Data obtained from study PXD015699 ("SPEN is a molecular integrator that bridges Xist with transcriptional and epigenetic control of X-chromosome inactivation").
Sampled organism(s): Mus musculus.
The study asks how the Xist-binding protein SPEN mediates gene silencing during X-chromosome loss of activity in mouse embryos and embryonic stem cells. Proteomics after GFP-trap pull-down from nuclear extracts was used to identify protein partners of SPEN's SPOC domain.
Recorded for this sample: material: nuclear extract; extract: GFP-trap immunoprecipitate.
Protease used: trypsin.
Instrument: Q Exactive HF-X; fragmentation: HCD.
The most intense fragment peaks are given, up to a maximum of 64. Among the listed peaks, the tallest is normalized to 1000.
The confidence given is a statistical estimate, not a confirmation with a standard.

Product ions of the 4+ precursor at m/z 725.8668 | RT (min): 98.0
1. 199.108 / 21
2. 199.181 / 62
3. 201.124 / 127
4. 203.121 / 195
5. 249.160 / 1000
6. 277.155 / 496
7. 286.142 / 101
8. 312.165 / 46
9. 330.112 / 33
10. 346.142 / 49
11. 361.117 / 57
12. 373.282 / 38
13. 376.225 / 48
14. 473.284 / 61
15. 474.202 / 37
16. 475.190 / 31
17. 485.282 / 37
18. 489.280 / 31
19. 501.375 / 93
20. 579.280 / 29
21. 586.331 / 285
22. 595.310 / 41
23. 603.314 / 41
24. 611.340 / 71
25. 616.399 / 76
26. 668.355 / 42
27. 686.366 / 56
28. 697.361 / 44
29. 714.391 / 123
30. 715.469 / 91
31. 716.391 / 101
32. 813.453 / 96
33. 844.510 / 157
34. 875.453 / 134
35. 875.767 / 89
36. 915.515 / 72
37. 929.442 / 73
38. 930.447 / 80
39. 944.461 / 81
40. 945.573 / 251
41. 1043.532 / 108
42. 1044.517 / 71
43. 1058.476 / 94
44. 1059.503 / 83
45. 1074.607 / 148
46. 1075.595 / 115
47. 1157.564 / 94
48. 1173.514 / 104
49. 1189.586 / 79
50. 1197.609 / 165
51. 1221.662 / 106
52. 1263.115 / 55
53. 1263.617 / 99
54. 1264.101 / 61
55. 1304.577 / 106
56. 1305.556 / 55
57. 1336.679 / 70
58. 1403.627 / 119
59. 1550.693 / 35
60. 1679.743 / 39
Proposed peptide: YLVMDEADRILNMDFETEVDKILK (prob. 99%)
Modifications: none; Mass error: +1.2 ppm; Share of listed intensity explained: 52%; Bonds covered: 13 of 23; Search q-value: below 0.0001; Source protein: Probable ATP-dependent RNA helicase DDX47 (Ddx47, Q9CWX9); Order not fixed by the main ion series: Y1-L2, D5-R9, I10-M13, I22-K24
Assignments:
1. 199.108 / 21 "?"
2. 199.181 / 62 "?"
3. 201.124 / 127 "?"
4. 203.121 / 195 "?"
5. 249.160 / 1000 "a2"
6. 277.155 / 496 "b2"
7. 286.142 / 101 "?"
8. 312.165 / 46 "?"
9. 330.112 / 33 "?"
10. 346.142 / 49 "VMD internal"
11. 361.117 / 57 "NMD internal"
12. 373.282 / 38 "y3"
13. 376.225 / 48 "b3"
14. 473.284 / 61 "y8++"
15. 474.202 / 37 "LNMD internal"
16. 475.190 / 31 "?"
17. 485.282 / 37 "?"
18. 489.280 / 31 "?"
19. 501.375 / 93 "y4"
20. 579.280 / 29 "?"
21. 586.331 / 285 "?"
22. 595.310 / 41 "?"
23. 603.314 / 41 "y15+++"
24. 611.340 / 71 "y10++"
25. 616.399 / 76 "y5"
26. 668.355 / 42 "?"
27. 686.366 / 56 "?"
28. 697.361 / 44 "?"
29. 714.391 / 123 "?"
30. 715.469 / 91 "y6"
31. 716.391 / 101 "?"
32. 813.453 / 96 "?"
33. 844.510 / 157 "y7"
34. 875.453 / 134 "y22+++"
35. 875.767 / 89 "?"
36. 915.515 / 72 "?"
37. 929.442 / 73 "?"
38. 930.447 / 80 "?"
39. 944.461 / 81 "?"
40. 945.573 / 251 "y8"
41. 1043.532 / 108 "?"
42. 1044.517 / 71 "?"
43. 1058.476 / 94 "?"
44. 1059.503 / 83 "?"
45. 1074.607 / 148 "y9"
46. 1075.595 / 115 "?"
47. 1157.564 / 94 "?"
48. 1173.514 / 104 "?"
49. 1189.586 / 79 "?"
50. 1197.609 / 165 "y20++"
51. 1221.662 / 106 "y10"
52. 1263.115 / 55 "y21++"
53. 1263.617 / 99 "y21++ 13C"
54. 1264.101 / 61 "?"
55. 1304.577 / 106 "?"
56. 1305.556 / 55 "?"
57. 1336.679 / 70 "y11"
58. 1403.627 / 119 "?"
59. 1550.693 / 35 "?"
60. 1679.743 / 39 "?"